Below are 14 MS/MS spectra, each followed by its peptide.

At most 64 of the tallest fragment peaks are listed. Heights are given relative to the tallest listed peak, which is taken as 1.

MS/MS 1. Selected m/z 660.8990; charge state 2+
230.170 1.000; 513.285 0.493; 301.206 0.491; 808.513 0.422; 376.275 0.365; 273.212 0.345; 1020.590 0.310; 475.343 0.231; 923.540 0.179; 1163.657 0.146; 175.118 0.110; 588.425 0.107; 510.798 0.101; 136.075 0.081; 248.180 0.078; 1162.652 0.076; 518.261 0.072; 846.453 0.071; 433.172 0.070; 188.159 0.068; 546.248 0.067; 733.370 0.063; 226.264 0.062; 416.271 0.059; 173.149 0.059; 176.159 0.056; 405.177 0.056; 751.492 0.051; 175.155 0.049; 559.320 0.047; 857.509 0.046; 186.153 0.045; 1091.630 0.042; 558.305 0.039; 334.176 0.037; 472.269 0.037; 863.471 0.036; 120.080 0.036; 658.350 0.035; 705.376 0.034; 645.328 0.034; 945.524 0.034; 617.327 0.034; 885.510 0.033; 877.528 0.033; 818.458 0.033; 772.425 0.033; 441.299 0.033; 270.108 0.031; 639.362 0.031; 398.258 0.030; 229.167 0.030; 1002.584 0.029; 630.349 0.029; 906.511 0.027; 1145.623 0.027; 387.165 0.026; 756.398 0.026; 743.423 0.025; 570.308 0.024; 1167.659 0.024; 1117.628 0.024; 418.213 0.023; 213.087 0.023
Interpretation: [+229.1629]-APDGYIVK[+229.1629], very high
Matched intensity: 72% | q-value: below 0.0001 | Protein: ATP-dependent RNA helicase DDX1 (DDX1, Q92499) | Residues: 261-268
Fragment ions: [(376.275, "y1"), (475.343, "y2"), (588.425, "y3"), (751.492, "y4"), (808.513, "y5"), (923.540, "y6"), (1020.590, "y7"), (510.798, "y7++"), (301.206, "b1"), (398.258, "b2"), (513.285, "b3"), (570.308, "b4"), (733.370, "b5"), (846.453, "b6"), (945.524, "b7"), (906.511, "y6-NH3"), (1002.584, "y7-H2O"), (273.212, "a1"), (705.376, "a5"), (818.458, "a6"), (213.087, "int PD"), (270.108, "int PDG"), (334.176, "int GYI"), (433.172, "int PDGY"), (136.075, "Imm-Y"), (230.170, "cleaved tag")]

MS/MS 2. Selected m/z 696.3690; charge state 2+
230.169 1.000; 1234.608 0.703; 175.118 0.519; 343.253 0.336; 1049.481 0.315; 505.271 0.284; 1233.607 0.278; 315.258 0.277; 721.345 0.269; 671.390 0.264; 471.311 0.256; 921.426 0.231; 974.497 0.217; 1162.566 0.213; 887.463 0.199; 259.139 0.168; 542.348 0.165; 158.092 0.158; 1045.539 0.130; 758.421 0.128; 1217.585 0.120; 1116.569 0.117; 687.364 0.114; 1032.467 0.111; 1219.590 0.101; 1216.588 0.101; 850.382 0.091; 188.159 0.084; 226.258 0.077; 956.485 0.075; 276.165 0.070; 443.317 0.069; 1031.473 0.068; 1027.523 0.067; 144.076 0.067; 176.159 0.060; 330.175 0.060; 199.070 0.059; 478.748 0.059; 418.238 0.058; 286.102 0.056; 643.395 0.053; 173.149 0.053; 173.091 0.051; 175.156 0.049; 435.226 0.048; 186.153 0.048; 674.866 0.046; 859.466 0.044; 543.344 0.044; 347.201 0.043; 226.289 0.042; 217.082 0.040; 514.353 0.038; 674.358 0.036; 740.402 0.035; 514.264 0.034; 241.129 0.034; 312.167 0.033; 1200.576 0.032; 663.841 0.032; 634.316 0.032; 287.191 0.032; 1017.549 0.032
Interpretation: [+229.1629]-LQAESESAATR, very high
Matched intensity: 70% | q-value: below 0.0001 | Protein: Signal-induced proliferation-associated protein 1 (SIPA1, Q96FS4) | Residues: 1016-1026
Fragment ions: [(175.118, "y1"), (276.165, "y2"), (347.201, "y3"), (418.238, "y4"), (505.271, "y5"), (634.316, "y6"), (721.345, "y7"), (850.382, "y8"), (921.426, "y9"), (1049.481, "y10"), (343.253, "b1"), (471.311, "b2"), (542.348, "b3"), (671.390, "b4"), (758.421, "b5"), (887.463, "b6"), (974.497, "b7"), (1045.539, "b8"), (1116.569, "b9"), (158.092, "y1-NH3"), (259.139, "y2-NH3"), (330.175, "y3-NH3"), (1031.473, "y10-H2O"), (956.485, "b7-H2O"), (1027.523, "b8-H2O"), (315.258, "a1"), (443.317, "a2"), (514.353, "a3"), (643.395, "a4"), (859.466, "a6"), (687.364, "precursor-H2O++"), (173.091, "int AT"), (199.070, "int ES-H2O"), (217.082, "int ES"), (230.169, "cleaved tag")]

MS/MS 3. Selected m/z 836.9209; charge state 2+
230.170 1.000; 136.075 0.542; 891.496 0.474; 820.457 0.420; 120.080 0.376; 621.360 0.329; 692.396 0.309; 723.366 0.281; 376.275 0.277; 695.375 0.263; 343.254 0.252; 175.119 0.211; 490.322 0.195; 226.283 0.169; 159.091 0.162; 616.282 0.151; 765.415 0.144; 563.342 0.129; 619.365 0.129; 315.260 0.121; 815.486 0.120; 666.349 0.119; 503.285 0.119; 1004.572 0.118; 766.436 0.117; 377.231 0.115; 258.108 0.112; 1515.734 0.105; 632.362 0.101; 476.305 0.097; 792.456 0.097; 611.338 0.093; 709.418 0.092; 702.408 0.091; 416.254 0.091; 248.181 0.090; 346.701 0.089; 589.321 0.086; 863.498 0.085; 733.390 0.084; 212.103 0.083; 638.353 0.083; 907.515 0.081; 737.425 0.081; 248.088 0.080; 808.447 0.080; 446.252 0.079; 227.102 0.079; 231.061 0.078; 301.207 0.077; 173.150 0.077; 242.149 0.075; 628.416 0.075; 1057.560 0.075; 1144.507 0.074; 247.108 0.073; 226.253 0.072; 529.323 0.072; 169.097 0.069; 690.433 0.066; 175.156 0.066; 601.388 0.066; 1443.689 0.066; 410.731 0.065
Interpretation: [+229.1629]-WLGGAVEDYFMR, high
Matched intensity: 28% | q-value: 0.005 | Protein: Pre-rRNA-processing protein TSR2 homolog (TSR2, Q969E8) | Residues: 45-56
Fragment ions: [(175.119, "y1"), (616.282, "y4"), (1144.507, "y10"), (416.254, "b1"), (529.323, "b2"), (1057.560, "b8"), (120.080, "Imm-F"), (136.075, "Imm-Y"), (159.091, "Imm-W"), (230.170, "cleaved tag")]

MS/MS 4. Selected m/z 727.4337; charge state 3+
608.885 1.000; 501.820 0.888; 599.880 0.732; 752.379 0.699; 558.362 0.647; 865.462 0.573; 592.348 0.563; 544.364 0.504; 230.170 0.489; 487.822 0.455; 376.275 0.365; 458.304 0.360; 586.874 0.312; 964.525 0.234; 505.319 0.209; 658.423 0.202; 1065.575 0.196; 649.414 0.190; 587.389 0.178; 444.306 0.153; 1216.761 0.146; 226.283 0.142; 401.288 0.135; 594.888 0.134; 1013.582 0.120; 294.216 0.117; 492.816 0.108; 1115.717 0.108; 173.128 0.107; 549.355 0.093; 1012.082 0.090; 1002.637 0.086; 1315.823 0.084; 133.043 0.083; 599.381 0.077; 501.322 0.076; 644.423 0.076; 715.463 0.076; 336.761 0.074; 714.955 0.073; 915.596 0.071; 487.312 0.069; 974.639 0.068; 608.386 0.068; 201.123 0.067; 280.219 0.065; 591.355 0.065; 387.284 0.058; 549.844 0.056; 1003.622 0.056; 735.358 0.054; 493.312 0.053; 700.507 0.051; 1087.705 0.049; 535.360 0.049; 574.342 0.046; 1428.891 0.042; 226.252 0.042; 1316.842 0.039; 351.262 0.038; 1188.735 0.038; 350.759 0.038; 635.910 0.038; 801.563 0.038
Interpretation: [+229.1629]-K[+229.1629]ITNSLTVLC[+57.0215]SEK[+229.1629], very high
Matched intensity: 75% | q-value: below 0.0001 | Protein: Eukaryotic translation initiation factor 3 subunit J (EIF3J, O75822) | Residues: 198-210
Fragment ions: [(376.275, "y1"), (505.319, "y2"), (592.348, "y3"), (752.379, "y4"), (865.462, "y5"), (964.525, "y6"), (1065.575, "y7"), (294.216, "b1++"), (700.507, "b2"), (350.759, "b2++"), (801.563, "b3"), (401.288, "b3++"), (915.596, "b4"), (458.304, "b4++"), (1002.637, "b5"), (501.820, "b5++"), (1115.717, "b6"), (558.362, "b6++"), (1216.761, "b7"), (608.885, "b7++"), (1315.823, "b8"), (658.423, "b8++"), (1428.891, "b9"), (714.955, "b9++"), (487.312, "y2-H2O"), (574.342, "y3-H2O"), (735.358, "y4-NH3"), (492.816, "b5-H2O++"), (493.312, "b5-NH3++"), (549.355, "b6-H2O++"), (549.844, "b6-NH3++"), (599.880, "b7-H2O++"), (649.414, "b8-H2O++"), (974.639, "a5"), (173.128, "int SL-CO"), (201.123, "int SL"), (133.043, "Imm-C(cam)"), (230.170, "cleaved tag"), (715.463, "b9++ iso1")]

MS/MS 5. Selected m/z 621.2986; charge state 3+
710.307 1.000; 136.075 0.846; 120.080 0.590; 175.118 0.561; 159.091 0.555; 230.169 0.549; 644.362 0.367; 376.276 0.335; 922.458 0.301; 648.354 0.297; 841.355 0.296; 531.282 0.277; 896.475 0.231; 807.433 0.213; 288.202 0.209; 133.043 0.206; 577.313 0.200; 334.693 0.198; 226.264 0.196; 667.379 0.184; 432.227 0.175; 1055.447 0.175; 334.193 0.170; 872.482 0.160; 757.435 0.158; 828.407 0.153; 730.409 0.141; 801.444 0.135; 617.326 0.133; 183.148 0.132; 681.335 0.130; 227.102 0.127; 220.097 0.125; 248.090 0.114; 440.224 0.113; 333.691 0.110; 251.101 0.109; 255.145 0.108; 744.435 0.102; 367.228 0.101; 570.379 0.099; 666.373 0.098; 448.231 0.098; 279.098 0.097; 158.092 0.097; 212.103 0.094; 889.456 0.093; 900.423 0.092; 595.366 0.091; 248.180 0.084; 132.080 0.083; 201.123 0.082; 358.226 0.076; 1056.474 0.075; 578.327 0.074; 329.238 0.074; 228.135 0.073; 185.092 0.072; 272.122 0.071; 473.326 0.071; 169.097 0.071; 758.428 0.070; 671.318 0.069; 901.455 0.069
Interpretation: [+229.1629]-SDYDMVDYLNELR, very high
Matched intensity: 41% | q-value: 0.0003 | Protein: Importin subunit beta-1 (KPNB1, Q14974) | Residues: 750-762
Fragment ions: [(175.118, "y1"), (288.202, "y2"), (531.282, "y4"), (644.362, "y5"), (807.433, "y6"), (922.458, "y7"), (432.227, "b2"), (710.307, "b4"), (841.355, "b5"), (1055.447, "b7"), (158.092, "y1-NH3"), (136.075, "Imm-Y"), (230.169, "cleaved tag")]

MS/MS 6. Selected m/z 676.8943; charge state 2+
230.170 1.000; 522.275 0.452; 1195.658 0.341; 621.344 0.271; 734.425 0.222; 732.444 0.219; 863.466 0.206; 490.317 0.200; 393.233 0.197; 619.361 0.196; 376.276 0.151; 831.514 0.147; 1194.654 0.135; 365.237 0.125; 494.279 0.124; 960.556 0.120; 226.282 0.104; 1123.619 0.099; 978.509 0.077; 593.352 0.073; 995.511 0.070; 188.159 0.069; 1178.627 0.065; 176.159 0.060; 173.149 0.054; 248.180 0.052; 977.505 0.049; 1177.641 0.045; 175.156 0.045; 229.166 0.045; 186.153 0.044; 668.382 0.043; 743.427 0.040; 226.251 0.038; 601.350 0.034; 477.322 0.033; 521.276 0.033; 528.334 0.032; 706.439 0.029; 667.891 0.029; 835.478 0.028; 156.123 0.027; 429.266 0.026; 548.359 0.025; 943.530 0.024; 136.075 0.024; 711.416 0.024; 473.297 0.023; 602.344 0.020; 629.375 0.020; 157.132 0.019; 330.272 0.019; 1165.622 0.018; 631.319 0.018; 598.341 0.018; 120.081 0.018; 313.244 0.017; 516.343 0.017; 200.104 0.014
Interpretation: [+229.1629]-YEVLENK[+229.1629], very high
Matched intensity: 69% | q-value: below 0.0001 | Protein: Structural maintenance of chromosomes protein 2 (SMC2, O95347) | Residues: 773-779
Fragment ions: [(376.276, "y1"), (490.317, "y2"), (619.361, "y3"), (732.444, "y4"), (831.514, "y5"), (960.556, "y6"), (393.233, "b1"), (522.275, "b2"), (621.344, "b3"), (734.425, "b4"), (863.466, "b5"), (977.505, "b6"), (473.297, "y2-NH3"), (601.350, "y3-H2O"), (943.530, "y6-NH3"), (365.237, "a1"), (494.279, "a2"), (593.352, "a3"), (835.478, "a5"), (667.891, "precursor-H2O++"), (668.382, "precursor-NH3++"), (136.075, "Imm-Y"), (230.170, "cleaved tag")]

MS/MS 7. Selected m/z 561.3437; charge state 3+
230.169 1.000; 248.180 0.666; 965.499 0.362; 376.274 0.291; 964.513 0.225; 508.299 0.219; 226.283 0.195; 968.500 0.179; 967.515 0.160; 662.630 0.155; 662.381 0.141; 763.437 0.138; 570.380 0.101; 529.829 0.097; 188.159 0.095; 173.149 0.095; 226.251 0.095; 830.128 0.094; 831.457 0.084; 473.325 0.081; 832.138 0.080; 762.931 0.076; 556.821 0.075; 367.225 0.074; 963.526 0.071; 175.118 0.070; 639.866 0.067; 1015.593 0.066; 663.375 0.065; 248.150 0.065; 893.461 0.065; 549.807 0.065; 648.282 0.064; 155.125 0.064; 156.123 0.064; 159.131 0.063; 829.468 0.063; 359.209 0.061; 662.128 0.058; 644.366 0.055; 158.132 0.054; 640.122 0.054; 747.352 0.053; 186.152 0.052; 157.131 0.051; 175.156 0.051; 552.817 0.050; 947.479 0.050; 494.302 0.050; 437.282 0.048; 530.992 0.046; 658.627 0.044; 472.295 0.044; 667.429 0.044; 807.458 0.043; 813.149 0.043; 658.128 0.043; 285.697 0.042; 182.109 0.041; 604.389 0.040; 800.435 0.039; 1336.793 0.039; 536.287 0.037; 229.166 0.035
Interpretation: [+229.1629]-K[+229.1629]GEQGGPPPK[+229.1629], high
Matched intensity: 28% | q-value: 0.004 | Protein: Translation initiation factor eIF2B subunit delta (EIF2B4, Q9UI10) | Residues: 119-128
Fragment ions: [(376.274, "y1"), (473.325, "y2"), (570.380, "y3"), (285.697, "y3++"), (667.429, "y4"), (1015.593, "b6"), (508.299, "b6++"), (556.821, "b7++"), (230.169, "cleaved tag")]

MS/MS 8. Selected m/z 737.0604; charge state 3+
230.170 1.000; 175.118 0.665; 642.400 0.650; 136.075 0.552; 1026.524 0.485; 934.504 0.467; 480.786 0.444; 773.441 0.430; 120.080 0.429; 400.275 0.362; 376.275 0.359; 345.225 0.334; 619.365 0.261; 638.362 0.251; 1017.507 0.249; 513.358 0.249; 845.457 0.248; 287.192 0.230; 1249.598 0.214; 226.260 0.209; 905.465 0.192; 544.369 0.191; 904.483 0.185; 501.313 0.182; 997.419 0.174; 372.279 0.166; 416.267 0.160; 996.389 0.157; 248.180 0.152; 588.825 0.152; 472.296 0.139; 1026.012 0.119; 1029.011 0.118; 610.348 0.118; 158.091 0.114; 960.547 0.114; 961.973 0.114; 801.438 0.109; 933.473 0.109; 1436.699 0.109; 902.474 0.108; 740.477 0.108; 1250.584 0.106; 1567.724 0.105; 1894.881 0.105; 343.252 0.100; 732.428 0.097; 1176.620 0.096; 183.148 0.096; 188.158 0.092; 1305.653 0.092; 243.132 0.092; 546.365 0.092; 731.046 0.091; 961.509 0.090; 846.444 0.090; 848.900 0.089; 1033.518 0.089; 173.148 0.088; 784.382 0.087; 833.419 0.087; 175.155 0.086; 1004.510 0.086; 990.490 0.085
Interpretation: [+229.1629]-GLLEMMETDEK[+229.1629]EGLR, very high
Matched intensity: 47% | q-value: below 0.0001 | Protein: Liprin-beta-1 (PPFIBP1, Q86W92) | Residues: 57-71
Fragment ions: [(175.118, "y1"), (345.225, "y3"), (416.267, "y5++"), (480.786, "y6++"), (1176.620, "y8"), (588.825, "y8++"), (1436.699, "y10"), (784.382, "y11++"), (848.900, "y12++"), (905.465, "y13++"), (961.973, "y14++"), (287.192, "b1"), (400.275, "b2"), (513.358, "b3"), (642.400, "b4"), (773.441, "b5"), (904.483, "b6"), (1033.518, "b7"), (1249.598, "b9"), (158.091, "y1-NH3"), (372.279, "a2"), (731.046, "precursor-H2O+++"), (230.170, "cleaved tag")]

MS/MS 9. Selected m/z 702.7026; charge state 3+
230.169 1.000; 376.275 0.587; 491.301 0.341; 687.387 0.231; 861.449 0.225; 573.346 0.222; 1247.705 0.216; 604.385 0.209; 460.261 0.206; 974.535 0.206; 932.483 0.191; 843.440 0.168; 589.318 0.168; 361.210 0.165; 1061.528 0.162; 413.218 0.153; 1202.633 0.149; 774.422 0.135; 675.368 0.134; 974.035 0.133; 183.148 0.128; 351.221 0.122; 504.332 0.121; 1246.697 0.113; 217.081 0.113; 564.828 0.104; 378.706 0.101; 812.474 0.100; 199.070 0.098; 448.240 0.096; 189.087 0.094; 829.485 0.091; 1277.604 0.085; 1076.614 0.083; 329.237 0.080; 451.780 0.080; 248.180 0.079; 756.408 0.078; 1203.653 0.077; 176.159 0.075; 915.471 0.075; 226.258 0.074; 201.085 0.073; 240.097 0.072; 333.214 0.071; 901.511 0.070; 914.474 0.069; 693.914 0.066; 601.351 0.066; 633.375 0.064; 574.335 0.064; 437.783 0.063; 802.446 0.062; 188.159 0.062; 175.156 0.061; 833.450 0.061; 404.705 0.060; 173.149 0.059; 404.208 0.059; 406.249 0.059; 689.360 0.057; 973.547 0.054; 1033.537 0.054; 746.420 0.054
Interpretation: [+229.1629]-TELNSSAESEQPLDK[+229.1629], very high
Matched intensity: 52% | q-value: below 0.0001 | Protein: PAX3- and PAX7-binding protein 1 (PAXBP1, Q9Y5B6) | Residues: 150-164
Fragment ions: [(376.275, "y1"), (491.301, "y2"), (604.385, "y3"), (351.221, "y4++"), (460.261, "b2"), (573.346, "b3"), (687.387, "b4"), (774.422, "b5"), (861.449, "b6"), (932.483, "b7"), (1061.528, "b8"), (1277.604, "b10"), (812.474, "y5-NH3"), (406.249, "y5-H2O++"), (756.408, "b5-H2O"), (843.440, "b6-H2O"), (914.474, "b7-H2O"), (746.420, "a5"), (833.450, "a6"), (1033.537, "a8"), (230.169, "cleaved tag"), (915.471, "b7-H2O iso1")]

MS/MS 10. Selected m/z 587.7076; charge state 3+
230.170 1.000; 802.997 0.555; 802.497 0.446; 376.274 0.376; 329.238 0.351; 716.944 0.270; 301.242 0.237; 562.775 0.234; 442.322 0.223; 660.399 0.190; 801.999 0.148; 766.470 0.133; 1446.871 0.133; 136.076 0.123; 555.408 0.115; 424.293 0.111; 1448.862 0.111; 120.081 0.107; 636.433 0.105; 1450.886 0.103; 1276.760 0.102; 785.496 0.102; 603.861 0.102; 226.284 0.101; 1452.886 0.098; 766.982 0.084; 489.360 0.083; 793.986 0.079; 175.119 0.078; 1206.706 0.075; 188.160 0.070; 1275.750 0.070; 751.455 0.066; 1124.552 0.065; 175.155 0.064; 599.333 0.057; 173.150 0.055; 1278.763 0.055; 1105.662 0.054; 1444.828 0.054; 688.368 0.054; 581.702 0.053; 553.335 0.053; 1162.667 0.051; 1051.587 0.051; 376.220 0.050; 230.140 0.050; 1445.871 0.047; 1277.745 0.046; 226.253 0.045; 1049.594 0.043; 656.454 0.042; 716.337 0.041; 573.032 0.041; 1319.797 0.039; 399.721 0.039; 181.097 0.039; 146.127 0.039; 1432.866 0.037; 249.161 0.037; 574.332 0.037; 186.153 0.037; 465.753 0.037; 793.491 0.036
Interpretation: [+229.1629]-VLLTEENK[+229.1629]K[+229.1629], very high
Matched intensity: 45% | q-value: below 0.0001 | Protein: Serine/threonine-protein kinase MRCK alpha (CDC42BPA, Q5VT25) | Residues: 770-778
Fragment ions: [(376.274, "y1"), (424.293, "y3++"), (1105.662, "y5"), (553.335, "y5++"), (1206.706, "y6"), (603.861, "y6++"), (1319.797, "y7"), (660.399, "y7++"), (1432.866, "y8"), (716.944, "y8++"), (329.238, "b1"), (442.322, "b2"), (555.408, "b3"), (656.454, "b4"), (785.496, "b5"), (301.242, "a1"), (581.702, "precursor-H2O+++"), (230.170, "cleaved tag")]

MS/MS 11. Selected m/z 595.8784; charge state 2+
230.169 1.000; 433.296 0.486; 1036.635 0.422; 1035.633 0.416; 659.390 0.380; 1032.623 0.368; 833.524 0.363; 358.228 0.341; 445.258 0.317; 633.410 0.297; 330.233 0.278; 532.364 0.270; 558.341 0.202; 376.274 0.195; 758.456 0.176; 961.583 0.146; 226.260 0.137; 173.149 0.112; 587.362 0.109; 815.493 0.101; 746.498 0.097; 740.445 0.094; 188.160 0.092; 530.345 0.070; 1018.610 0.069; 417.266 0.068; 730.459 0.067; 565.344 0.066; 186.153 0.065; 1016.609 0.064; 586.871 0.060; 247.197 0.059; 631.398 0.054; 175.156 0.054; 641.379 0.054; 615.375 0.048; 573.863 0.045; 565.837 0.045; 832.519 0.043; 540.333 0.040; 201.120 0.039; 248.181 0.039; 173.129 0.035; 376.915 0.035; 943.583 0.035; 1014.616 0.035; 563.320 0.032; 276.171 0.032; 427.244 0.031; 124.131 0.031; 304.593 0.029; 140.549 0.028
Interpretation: [+229.1629]-QSLTVGK[+229.1629], very high
Matched intensity: 65% | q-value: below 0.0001 | Protein: Fibronectin type-III domain-containing protein 3A (FNDC3A, Q9Y2H6) | Residues: 903-909
Fragment ions: [(376.274, "y1"), (433.296, "y2"), (532.364, "y3"), (633.410, "y4"), (746.498, "y5"), (833.524, "y6"), (417.266, "y6++"), (358.228, "b1"), (445.258, "b2"), (558.341, "b3"), (659.390, "b4"), (758.456, "b5"), (427.244, "b2-H2O"), (540.333, "b3-H2O"), (641.379, "b4-H2O"), (740.445, "b5-H2O"), (330.233, "a1"), (530.345, "a3"), (631.398, "a4"), (730.459, "a5"), (586.871, "precursor-H2O++"), (587.362, "precursor-NH3++"), (230.169, "cleaved tag")]

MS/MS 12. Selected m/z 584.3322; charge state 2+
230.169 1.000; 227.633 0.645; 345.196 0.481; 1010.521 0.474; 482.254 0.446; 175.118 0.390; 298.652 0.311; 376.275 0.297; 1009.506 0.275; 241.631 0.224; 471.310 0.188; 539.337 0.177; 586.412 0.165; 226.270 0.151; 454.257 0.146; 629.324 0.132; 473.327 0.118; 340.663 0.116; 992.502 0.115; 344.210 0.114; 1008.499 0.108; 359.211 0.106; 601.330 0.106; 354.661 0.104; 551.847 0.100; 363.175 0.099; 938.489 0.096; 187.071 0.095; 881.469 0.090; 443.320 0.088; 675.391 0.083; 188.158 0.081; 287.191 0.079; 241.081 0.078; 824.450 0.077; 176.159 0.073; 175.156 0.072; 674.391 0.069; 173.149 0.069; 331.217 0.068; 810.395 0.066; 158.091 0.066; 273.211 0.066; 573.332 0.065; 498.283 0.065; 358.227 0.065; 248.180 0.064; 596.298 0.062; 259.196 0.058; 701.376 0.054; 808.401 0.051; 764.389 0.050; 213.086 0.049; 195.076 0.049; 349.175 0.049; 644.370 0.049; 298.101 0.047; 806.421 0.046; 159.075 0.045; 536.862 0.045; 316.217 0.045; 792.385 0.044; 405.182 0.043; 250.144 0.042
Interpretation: [+229.1629]-GGPGMYK[+229.1629], high
Matched intensity: 26% | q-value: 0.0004 | Protein: E3 ubiquitin-protein ligase MYCBP2 (MYCBP2, O75592) | Residues: 2586-2592
Fragment ions: [(376.275, "y1"), (539.337, "y2"), (824.450, "y5"), (881.469, "y6"), (287.191, "b1"), (344.210, "b2"), (498.283, "b4"), (629.324, "b5"), (792.385, "b6"), (259.196, "a1"), (316.217, "a2"), (601.330, "a5"), (764.389, "a6"), (230.169, "cleaved tag")]

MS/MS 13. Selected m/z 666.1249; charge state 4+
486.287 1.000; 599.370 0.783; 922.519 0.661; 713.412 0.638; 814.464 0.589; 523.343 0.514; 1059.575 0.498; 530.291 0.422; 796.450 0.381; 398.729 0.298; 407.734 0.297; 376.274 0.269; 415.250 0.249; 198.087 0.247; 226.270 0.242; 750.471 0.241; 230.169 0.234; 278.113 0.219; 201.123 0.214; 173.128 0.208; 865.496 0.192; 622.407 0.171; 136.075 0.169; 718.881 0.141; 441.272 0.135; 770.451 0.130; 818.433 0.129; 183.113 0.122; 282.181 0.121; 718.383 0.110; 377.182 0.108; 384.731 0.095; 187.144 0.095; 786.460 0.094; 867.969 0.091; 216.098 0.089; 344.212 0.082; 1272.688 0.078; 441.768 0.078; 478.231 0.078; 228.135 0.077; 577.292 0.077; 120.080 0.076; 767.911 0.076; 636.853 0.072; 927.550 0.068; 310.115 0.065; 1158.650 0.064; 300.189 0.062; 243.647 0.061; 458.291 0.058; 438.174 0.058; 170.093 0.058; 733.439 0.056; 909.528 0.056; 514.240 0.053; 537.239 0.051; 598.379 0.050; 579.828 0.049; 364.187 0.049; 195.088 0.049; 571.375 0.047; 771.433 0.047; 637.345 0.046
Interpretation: [+229.1629]-NAALNTIVTVYNVHGDQVFK[+229.1629], very high
Matched intensity: 84% | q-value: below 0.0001 | Protein: Cytoskeleton-associated protein 5 (CKAP5, Q14008) | Residues: 1384-1403
Fragment ions: [(376.274, "y1"), (523.343, "y2"), (622.407, "y3"), (750.471, "y4"), (865.496, "y5"), (922.519, "y6"), (1059.575, "y7"), (530.291, "y7++"), (1158.650, "y8"), (579.828, "y8++"), (1272.688, "y9"), (636.853, "y9++"), (718.383, "y10++"), (767.911, "y11++"), (818.433, "y12++"), (867.969, "y13++"), (344.212, "b1"), (415.250, "b2"), (486.287, "b3"), (599.370, "b4"), (713.412, "b5"), (814.464, "b6"), (927.550, "b7"), (733.439, "y4-NH3"), (796.450, "b6-H2O"), (909.528, "b7-H2O"), (458.291, "a3"), (571.375, "a4"), (173.128, "int VT-CO"), (183.113, "int VT-H2O"), (195.088, "int HG"), (198.087, "int NT-H2O"), (201.123, "int VT"), (216.098, "int NT"), (228.135, "int LN"), (278.113, "int YN"), (282.181, "int VTV-H2O"), (300.189, "int VTV"), (310.115, "int HGD"), (364.187, "int TVY"), (377.182, "int VYN"), (438.174, "int HGDQ"), (478.231, "int TVYN"), (514.240, "int YNVH"), (120.080, "Imm-F"), (136.075, "Imm-Y"), (230.169, "cleaved tag"), (718.881, "y10++ iso1")]

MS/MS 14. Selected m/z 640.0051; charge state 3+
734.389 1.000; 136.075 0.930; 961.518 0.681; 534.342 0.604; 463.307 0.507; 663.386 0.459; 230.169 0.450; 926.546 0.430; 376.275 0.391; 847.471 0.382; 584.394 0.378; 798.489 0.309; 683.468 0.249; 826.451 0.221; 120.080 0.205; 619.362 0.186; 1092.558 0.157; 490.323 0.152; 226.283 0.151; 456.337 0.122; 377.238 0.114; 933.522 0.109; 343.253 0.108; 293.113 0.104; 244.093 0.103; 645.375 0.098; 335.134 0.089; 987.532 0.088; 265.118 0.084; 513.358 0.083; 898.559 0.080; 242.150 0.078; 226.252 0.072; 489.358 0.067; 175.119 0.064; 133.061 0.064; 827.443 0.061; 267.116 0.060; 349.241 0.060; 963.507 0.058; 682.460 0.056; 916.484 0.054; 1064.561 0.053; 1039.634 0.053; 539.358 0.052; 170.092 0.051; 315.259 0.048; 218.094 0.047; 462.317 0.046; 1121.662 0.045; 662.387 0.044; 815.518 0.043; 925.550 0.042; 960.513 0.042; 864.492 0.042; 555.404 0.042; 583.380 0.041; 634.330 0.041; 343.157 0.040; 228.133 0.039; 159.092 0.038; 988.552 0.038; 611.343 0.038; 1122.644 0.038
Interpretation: [+229.1629]-FIEDLNMYEASK[+229.1629], very high
Matched intensity: 66% | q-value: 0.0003 | Protein: LIM domain-containing protein 1 (LIMD1, Q9UGP4) | Residues: 14-25
Fragment ions: [(376.275, "y1"), (463.307, "y2"), (534.342, "y3"), (663.386, "y4"), (826.451, "y5"), (377.238, "b1"), (490.323, "b2"), (619.362, "b3"), (734.389, "b4"), (847.471, "b5"), (961.518, "b6"), (1092.558, "b7"), (645.375, "y4-H2O"), (349.241, "a1"), (933.522, "a6"), (1064.561, "a7"), (634.330, "precursor-NH3+++"), (228.133, "int LN"), (265.118, "int YE-CO"), (293.113, "int YE"), (120.080, "Imm-F"), (136.075, "Imm-Y"), (230.169, "cleaved tag")]

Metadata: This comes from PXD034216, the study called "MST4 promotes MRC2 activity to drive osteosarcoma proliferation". The sample was taken from Homo sapiens. The study examines how the kinase MST4 drives osteosarcoma cell proliferation. SaOS-2 osteosarcoma cells overexpressing MST4 were compared with empty-vector control cells (three dish replicates each) by TMT-labelled quantitative proteomics, with follow-up PRM validation and siRNA knockdown of candidate proteins. Sample conditions: strain: SaOS-2; material: osteosarcoma cells; tmt mix: MST4 overexpression and empty vector control, three replicates each. Digested with trypsin. Instrument: Orbitrap Fusion; fragmentation: HCD.